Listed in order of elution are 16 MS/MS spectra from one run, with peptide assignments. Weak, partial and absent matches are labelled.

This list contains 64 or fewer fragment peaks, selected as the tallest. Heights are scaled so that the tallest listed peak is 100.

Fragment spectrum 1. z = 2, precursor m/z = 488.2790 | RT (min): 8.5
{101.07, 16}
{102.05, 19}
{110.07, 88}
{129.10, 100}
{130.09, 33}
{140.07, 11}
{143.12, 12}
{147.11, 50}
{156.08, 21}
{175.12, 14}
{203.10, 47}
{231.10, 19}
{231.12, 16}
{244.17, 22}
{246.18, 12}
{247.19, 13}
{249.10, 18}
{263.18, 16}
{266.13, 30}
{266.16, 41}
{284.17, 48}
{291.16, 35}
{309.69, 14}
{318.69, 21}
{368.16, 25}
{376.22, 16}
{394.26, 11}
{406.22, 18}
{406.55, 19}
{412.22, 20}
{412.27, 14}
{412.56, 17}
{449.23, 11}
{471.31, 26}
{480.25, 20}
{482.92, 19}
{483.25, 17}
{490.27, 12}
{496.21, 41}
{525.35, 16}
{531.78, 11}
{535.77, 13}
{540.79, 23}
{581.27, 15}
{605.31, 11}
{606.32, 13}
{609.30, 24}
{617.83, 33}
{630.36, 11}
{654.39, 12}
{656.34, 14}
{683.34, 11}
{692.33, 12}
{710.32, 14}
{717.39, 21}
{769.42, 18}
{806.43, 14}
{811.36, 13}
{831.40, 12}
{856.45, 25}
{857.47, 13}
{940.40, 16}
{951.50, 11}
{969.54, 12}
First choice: not identified
Some peaks fit a peptide that may have been co-isolated: TEHQISDEIKHK [z=3] - y1 147.11, b2 231.10, y2 284.17, b3 368.16, b4 496.21, y4 525.35, b5 609.30, y5 654.39, y6 769.42, b7 811.36, y7 856.45, b8 940.40, y8 969.54

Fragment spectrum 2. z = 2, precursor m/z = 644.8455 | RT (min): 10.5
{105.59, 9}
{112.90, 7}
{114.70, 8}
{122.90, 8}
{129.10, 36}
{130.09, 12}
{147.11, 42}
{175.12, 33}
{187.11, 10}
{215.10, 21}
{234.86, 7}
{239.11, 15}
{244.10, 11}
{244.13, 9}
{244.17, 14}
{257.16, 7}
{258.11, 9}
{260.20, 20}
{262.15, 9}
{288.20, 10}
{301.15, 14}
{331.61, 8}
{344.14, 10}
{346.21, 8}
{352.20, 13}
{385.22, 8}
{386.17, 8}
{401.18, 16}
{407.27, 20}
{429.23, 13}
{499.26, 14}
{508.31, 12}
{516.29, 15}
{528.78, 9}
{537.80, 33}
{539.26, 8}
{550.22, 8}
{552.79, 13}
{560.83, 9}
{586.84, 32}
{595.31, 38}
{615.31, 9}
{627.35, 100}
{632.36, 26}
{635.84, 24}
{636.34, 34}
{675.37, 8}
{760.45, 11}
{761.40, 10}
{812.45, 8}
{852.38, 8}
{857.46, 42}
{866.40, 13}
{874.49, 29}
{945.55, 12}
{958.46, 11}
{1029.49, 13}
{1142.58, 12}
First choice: unidentified

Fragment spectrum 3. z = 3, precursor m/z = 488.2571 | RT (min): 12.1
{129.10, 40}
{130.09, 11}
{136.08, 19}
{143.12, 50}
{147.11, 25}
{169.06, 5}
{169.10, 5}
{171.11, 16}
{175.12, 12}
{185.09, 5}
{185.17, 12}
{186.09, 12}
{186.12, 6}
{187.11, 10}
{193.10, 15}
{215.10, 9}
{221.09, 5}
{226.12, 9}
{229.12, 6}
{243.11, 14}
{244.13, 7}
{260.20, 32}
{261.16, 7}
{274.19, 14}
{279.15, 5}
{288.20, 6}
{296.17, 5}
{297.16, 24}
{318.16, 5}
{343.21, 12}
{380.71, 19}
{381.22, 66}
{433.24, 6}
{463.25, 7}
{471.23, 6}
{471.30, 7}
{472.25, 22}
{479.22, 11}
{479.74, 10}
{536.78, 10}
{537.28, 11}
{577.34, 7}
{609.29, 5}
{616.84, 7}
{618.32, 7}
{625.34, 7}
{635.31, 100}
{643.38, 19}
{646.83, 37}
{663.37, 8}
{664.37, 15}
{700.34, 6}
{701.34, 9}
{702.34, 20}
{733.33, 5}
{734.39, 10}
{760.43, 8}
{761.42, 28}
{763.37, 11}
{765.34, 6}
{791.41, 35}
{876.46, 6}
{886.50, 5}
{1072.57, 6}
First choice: not identified
Some peaks fit a peptide that may have been co-isolated: ANGVYEAPR [z=2] - y1 175.12, b2 186.09, b3 243.11, y3 343.21, y4 472.25, y5 635.31, y7 791.41

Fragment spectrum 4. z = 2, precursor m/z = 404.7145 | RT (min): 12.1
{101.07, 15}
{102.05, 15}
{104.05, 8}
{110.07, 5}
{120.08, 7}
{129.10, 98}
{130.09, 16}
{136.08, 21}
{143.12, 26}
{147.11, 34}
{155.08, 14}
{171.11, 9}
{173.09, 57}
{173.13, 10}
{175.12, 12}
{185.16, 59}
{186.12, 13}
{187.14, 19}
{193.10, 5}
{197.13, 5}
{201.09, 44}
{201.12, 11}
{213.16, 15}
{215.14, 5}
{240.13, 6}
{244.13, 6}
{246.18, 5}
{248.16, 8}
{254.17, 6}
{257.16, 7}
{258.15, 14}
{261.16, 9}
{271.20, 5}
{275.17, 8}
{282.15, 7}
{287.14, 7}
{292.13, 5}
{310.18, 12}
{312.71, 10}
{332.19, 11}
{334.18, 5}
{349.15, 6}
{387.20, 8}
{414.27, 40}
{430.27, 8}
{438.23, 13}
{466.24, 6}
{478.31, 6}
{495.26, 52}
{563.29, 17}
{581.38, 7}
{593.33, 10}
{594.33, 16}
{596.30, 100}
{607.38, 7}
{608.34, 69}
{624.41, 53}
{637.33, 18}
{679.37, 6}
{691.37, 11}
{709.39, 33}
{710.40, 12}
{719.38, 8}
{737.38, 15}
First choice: AELGYQK
ID confidence: near certain, 98%
Runners-up: none
Fragment assignments: {"129.10": "y1-H2O", "608.34": "y5", "173.09": "a2", "495.26": "y4", "201.09": "b2", "147.11": "y1", "136.08": "immonium Y", "130.09": "y1-NH3", "101.07": "immonium Q", "102.05": "immonium E", "737.38": "y6", "258.15": "y2-NH3", "438.23": "y3", "275.17": "y2", "719.38": "y6-H2O", "257.16": "y2-H2O", "349.15": "GYQ internal", "334.18": "LGY internal"}

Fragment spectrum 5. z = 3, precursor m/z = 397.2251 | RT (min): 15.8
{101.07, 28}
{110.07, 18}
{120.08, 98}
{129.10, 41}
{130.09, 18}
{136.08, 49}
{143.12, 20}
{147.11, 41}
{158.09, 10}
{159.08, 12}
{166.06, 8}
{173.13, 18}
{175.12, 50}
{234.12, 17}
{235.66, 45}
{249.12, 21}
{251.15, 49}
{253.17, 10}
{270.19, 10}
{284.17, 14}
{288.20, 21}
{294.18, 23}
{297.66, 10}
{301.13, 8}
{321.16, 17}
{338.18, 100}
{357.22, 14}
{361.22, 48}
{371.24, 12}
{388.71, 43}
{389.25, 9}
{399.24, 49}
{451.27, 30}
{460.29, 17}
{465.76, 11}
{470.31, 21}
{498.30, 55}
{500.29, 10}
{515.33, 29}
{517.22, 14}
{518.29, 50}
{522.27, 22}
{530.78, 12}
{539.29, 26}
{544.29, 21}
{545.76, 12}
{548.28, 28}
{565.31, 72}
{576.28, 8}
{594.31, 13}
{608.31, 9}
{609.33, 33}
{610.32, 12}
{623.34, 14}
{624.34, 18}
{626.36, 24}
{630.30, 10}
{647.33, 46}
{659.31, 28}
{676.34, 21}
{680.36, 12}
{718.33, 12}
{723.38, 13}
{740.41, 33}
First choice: TGTSTVQNLLR
ID confidence: likely, 70%
Runners-up: none
Fragment assignments: {"498.30": "y4-NH3", "175.12": "y1", "515.33": "y4", "101.07": "immonium Q", "626.36": "y5-NH3", "288.20": "y2", "159.08": "b2", "158.09": "y1-NH3", "270.19": "y2-H2O"}

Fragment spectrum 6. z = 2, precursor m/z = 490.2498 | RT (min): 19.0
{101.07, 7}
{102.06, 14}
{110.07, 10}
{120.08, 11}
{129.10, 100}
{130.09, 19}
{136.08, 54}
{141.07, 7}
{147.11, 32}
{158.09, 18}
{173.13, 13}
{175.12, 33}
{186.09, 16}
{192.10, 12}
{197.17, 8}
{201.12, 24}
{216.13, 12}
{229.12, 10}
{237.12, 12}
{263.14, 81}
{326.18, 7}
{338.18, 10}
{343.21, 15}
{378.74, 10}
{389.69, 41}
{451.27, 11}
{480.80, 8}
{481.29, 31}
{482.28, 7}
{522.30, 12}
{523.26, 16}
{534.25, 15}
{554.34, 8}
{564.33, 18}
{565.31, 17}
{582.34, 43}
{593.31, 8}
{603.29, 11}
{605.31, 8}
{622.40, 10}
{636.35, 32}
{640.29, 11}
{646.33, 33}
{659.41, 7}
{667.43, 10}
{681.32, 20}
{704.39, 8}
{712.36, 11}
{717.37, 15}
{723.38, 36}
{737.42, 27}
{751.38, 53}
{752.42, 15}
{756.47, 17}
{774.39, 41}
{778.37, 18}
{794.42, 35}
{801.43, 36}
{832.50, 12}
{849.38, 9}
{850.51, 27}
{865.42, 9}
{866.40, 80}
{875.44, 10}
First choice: NAASINFSR
ID confidence: likely, 75%
Runners-up: none
Fragment assignments: {"723.38": "y6", "794.42": "y7", "175.12": "y1", "636.35": "y5", "158.09": "a2", "523.26": "y4", "186.09": "b2", "120.08": "immonium F"}

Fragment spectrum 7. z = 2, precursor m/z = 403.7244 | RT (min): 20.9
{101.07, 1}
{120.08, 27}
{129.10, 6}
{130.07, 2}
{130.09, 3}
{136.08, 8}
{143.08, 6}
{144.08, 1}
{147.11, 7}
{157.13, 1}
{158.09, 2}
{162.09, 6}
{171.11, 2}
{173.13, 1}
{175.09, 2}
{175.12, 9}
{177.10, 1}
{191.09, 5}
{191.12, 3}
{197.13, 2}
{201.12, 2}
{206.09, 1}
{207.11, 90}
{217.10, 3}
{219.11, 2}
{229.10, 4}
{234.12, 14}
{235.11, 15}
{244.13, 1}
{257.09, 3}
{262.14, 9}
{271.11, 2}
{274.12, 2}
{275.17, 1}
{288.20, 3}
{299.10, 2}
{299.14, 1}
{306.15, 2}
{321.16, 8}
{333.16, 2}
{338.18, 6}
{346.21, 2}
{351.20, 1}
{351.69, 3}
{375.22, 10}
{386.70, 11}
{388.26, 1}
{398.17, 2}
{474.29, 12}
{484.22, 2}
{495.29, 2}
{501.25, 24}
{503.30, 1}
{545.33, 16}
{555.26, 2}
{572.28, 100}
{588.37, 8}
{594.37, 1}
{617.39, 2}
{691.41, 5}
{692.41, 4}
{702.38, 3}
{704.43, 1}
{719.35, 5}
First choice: NFAVIDK
ID confidence: very likely, 95%
Runners-up: none
Fragment assignments: {"120.08": "immonium F", "545.33": "y5", "234.12": "a2", "474.29": "y4", "375.22": "y3", "147.11": "y1", "129.10": "y1-H2O", "130.09": "y1-NH3", "333.16": "b3", "244.13": "y2-H2O"}

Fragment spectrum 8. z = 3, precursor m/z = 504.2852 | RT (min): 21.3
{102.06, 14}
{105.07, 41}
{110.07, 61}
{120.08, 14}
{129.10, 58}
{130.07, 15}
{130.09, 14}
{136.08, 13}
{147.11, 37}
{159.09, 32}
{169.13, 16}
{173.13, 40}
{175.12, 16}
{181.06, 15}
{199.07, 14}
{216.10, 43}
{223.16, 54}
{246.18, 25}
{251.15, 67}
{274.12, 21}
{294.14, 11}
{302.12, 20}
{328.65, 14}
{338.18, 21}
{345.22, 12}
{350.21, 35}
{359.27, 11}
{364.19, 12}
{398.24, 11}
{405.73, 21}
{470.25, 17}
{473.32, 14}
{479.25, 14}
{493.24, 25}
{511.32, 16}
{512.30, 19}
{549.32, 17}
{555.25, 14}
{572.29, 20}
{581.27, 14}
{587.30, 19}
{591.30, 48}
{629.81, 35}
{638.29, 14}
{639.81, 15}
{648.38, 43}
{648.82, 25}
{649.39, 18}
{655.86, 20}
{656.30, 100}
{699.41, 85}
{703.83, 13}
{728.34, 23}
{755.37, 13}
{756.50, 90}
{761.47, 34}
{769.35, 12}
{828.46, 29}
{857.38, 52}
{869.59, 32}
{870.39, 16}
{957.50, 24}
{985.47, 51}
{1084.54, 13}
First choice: SITWHNVKEGVIK
ID confidence: toss-up, 55%
Runners-up: none
Fragment assignments: {"110.07": "immonium H", "129.10": "y1-H2O", "173.13": "a2", "147.11": "y1", "159.09": "immonium W", "655.86": "y11^2+", "512.30": "y9^2+", "470.25": "b4-H2O", "102.06": "immonium E", "130.09": "y1-NH3", "359.27": "y3"}
Another precursor seems to contribute: TGRPEDVDWEEPEKVAR [z=4] - y1 175.12, y3 345.22, y4 473.32, b6 656.30, y6 699.41, b7 755.37, y7 828.46, b8 870.39, y8 957.50

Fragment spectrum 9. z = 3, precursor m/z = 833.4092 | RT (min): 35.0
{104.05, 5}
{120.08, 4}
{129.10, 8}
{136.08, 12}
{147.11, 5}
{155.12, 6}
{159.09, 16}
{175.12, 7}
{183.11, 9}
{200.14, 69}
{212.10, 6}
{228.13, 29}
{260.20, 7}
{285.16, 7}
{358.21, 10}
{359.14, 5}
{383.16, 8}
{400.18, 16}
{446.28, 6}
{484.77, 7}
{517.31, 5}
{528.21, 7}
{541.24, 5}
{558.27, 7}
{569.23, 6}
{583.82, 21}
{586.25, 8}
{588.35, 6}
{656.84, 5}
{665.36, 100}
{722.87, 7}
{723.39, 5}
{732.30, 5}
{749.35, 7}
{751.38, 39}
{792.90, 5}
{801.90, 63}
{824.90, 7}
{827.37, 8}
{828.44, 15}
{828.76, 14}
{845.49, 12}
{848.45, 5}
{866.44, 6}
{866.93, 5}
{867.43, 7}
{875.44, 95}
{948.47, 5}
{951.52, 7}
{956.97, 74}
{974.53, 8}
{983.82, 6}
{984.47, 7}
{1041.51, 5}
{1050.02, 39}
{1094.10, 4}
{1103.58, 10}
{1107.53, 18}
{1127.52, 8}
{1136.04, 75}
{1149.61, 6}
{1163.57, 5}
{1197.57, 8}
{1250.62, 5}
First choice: NLGDWYFTGDYPTPGGNRVVNR
ID confidence: very likely, 90%
Runners-up: none
Fragment assignments: {"665.36": "y12^2+", "875.44": "y16^2+", "1136.04": "y20^2+", "956.97": "y17^2+", "200.14": "a2", "801.90": "y15^2+", "751.38": "y14^2+", "1050.02": "y18^2+", "228.13": "b2", "583.82": "y11^2+", "1107.53": "y19^2+", "400.18": "b4", "159.09": "immonium W", "136.08": "immonium Y", "1127.52": "y20-NH3^2+", "383.16": "b4-NH3", "722.87": "y13^2+", "951.52": "y9-NH3", "484.77": "y9^2+", "285.16": "b3", "175.12": "y1", "867.43": "y16-NH3^2+ isotope", "1149.61": "y11-NH3", "212.10": "PGG internal", "866.44": "y16-H2O^2+", "569.23": "b5-NH3", "359.14": "GDW internal", "656.84": "y12-NH3^2+", "732.30": "b6-NH3", "792.90": "y15-H2O^2+", "866.93": "y16-NH3^2+", "120.08": "immonium F"}

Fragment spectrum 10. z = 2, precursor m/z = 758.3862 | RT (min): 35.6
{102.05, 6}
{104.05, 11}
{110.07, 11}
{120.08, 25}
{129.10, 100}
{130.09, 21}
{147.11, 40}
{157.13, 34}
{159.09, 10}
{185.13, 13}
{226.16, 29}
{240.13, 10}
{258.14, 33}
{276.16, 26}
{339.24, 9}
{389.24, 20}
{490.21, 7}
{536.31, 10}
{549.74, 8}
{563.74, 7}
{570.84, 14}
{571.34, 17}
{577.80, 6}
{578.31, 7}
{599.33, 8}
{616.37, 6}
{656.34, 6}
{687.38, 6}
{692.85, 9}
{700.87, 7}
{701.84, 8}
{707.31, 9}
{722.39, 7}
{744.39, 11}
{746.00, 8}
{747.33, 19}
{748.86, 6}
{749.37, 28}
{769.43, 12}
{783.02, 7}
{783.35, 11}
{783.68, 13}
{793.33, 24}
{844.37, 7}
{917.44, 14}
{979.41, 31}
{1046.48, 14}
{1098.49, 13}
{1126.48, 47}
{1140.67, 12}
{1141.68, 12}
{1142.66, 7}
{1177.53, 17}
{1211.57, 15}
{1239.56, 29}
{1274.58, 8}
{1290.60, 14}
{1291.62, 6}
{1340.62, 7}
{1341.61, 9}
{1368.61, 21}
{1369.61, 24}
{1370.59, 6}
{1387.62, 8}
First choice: no confident match
Some peaks fit a peptide that may have been co-isolated: MNDRFEWFLEK [z=2] - y1 147.11, y2 276.16, y3 389.24, y4 536.31, y5 722.39, b6 793.33, b7 979.41, b8 1126.48, b9 1239.56, b10 1368.61

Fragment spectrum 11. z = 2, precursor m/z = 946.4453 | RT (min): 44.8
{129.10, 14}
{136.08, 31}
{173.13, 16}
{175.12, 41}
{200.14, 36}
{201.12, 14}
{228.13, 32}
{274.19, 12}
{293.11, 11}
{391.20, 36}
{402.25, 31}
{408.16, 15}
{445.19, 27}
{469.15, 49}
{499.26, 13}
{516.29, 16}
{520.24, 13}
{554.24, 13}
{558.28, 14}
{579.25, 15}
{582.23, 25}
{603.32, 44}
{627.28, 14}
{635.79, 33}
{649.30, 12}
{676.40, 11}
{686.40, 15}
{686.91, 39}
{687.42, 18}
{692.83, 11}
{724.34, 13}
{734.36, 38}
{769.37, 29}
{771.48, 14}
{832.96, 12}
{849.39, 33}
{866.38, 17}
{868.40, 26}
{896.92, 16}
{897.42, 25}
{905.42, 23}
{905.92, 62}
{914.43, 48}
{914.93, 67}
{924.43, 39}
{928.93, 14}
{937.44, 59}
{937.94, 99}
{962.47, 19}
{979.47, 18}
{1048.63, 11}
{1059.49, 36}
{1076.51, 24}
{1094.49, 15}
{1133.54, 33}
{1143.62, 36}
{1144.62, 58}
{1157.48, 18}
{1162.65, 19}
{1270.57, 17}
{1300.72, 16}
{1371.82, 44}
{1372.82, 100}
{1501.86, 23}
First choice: no peptide assigned

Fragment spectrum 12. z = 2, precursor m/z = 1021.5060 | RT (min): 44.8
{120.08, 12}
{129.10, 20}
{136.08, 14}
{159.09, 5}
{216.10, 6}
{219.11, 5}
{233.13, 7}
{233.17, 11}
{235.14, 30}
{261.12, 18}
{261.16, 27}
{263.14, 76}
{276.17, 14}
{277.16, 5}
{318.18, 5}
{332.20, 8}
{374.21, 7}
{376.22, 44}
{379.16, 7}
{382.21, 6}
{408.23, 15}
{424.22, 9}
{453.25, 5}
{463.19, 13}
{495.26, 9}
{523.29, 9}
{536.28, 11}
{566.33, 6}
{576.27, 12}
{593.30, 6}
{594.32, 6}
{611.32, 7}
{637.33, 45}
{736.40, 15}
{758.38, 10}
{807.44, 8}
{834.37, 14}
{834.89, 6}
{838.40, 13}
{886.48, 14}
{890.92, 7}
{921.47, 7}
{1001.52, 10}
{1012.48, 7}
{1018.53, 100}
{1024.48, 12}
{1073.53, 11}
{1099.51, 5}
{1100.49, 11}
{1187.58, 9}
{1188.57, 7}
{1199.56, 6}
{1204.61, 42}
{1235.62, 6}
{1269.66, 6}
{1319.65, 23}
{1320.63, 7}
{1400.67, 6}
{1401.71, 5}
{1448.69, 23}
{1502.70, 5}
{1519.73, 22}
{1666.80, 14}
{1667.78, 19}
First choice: no peptide assigned

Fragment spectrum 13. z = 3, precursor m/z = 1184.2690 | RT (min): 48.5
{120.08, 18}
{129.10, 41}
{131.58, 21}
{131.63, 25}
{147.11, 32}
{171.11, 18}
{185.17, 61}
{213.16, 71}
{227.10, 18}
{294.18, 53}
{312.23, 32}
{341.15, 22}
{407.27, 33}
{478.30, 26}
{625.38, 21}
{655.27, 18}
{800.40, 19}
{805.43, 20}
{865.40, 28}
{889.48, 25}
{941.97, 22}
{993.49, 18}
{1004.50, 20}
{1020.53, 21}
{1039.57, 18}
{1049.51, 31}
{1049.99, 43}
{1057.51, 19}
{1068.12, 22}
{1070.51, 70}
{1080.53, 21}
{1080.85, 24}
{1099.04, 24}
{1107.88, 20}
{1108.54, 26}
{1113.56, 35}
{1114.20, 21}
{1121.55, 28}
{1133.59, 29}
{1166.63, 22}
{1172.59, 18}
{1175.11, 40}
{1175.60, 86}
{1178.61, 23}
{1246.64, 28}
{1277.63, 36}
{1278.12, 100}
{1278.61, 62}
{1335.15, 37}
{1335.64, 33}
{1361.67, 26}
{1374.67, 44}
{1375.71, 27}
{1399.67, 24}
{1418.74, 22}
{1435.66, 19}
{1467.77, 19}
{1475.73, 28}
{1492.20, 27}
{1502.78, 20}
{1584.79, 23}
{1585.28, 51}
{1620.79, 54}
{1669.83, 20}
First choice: LVVASMDIEEINNDRDKFLTNISQSVETELK
ID confidence: very likely, 90%
Runners-up: none
Fragment assignments: {"213.16": "b2", "185.17": "a2", "1585.28": "y27^2+ isotope", "129.10": "y1-H2O", "1113.56": "y29^3+", "312.23": "b3", "147.11": "y1", "1133.59": "y10", "1475.73": "y25^2+", "1361.67": "y23^2+", "1178.61": "precursor-NH3^3+", "1584.79": "y27^2+", "1080.53": "y28^3+", "1020.53": "y9", "805.43": "y7", "1669.83": "y29^2+", "120.08": "immonium F"}

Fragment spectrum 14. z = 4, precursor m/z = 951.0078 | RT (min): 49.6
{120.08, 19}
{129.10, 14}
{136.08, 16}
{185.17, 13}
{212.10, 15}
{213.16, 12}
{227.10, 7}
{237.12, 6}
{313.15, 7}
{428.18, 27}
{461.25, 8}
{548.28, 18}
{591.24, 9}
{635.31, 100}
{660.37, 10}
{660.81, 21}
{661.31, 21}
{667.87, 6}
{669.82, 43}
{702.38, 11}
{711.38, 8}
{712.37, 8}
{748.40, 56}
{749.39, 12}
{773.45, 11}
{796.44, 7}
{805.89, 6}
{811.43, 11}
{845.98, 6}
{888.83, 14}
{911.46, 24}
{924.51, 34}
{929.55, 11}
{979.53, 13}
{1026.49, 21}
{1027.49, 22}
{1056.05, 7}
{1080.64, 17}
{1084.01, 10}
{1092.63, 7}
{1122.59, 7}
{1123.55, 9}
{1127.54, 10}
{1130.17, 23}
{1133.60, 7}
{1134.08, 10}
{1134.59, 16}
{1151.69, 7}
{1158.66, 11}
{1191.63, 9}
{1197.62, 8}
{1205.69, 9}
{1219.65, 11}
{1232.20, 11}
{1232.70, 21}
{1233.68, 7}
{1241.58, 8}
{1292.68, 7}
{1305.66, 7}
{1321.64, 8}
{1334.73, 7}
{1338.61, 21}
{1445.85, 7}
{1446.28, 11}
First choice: no reliable match

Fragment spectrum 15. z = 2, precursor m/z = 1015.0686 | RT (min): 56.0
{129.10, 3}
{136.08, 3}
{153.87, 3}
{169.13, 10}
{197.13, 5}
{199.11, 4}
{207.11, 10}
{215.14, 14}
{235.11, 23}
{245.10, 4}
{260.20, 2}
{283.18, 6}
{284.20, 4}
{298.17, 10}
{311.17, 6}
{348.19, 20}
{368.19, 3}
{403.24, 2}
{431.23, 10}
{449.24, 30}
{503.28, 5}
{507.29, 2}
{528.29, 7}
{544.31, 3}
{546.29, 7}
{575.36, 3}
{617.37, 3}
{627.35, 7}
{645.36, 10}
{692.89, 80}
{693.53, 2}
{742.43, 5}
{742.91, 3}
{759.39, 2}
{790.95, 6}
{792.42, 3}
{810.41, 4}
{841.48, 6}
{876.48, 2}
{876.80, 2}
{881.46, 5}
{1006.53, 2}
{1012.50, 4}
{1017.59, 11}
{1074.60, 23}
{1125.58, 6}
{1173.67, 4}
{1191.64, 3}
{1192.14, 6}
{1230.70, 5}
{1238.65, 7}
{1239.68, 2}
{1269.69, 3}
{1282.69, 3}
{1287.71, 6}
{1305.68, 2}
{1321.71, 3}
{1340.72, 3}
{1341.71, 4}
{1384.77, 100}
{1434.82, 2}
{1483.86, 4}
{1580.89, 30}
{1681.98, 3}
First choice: no reliable match

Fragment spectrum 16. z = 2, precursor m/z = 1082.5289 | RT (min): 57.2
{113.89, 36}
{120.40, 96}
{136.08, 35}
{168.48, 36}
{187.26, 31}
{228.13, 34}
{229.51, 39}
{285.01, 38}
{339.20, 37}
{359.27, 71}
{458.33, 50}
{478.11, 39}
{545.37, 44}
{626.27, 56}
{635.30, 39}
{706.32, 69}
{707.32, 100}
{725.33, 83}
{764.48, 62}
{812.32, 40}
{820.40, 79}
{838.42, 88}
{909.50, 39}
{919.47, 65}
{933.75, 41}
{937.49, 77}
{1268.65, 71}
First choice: no peptide assigned

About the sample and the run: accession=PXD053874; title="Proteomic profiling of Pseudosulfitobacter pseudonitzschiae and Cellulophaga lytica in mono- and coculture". Organisms in this study: Cellulophaga lytica and Pseudosulfitobacter pseudonitzschiae. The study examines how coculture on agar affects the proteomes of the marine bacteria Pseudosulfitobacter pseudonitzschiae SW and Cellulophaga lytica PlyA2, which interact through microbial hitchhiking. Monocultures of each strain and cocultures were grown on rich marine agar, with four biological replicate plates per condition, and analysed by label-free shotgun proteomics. Recorded for this sample: material: cells from agar colonies; medium: RMAR agar (1.2% agar). The protease used was trypsin. The measurements used Orbitrap Exploris 480 as the mass spectrometer and HCD for fragmentation.